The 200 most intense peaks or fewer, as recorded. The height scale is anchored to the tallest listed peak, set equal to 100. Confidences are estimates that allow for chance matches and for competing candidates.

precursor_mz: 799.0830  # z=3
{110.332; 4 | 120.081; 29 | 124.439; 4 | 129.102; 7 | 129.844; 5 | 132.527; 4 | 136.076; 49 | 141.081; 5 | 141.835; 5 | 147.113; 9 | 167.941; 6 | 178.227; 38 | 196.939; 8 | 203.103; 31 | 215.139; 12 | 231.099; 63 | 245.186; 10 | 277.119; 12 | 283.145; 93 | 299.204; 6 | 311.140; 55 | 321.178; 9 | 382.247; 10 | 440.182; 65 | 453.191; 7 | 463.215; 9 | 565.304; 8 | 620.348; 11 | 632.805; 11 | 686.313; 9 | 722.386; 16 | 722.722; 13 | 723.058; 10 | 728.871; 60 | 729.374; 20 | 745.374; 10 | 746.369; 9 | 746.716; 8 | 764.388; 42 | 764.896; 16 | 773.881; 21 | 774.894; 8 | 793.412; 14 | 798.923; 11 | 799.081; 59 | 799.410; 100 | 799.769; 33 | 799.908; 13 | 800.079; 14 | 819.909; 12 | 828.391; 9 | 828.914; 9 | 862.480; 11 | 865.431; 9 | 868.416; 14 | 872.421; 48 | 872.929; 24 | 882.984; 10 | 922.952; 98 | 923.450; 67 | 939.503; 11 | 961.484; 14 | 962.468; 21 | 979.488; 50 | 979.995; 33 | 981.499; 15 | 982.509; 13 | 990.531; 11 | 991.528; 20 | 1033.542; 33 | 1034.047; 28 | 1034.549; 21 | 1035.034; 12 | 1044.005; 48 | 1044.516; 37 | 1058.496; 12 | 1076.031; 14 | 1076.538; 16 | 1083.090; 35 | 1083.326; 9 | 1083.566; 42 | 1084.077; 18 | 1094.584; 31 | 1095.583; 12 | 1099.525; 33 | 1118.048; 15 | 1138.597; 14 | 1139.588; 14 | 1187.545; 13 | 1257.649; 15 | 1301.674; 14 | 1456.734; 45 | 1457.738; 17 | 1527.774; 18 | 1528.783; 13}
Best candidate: TEVSTNHVLIYFEELTHHIL
Probability correct: 99%
Mass error: +2.2 ppm
Bond coverage: 12 of 19
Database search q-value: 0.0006
Measured neutral mass: 2394.227 Da
Specificity: one end was not made by the enzyme
Annotation:
y2 245.19
y3 382.25
y5 620.35
y7 862.48
y8 991.53
y9 1138.60
y10 1301.67
y15++ 939.50
y17++ 1033.54
y18++ 1083.09
y18+++ 722.39
b2 231.10
b8 868.42
b9 981.50
b10 1094.58
b11 1257.65
b18++ 1076.03
a2 203.10
precursor-NH3+++ 793.41
precursor+++ 799.08
internal YFE 440.18
F immonium 120.08
Y immonium 136.08
y18+++ 13C 722.72
y18+++ 13C2 723.06
precursor+++ 13C 799.41
b9 13C 982.51
y17++ 13C 1034.05
y17++ 13C2 1034.55
b18++ 13C 1076.54
b10 13C 1095.58

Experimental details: Protease for the digest: trypsin. Fragmentation was carried out by HCD, with Orbitrap Fusion Lumos as the instrument.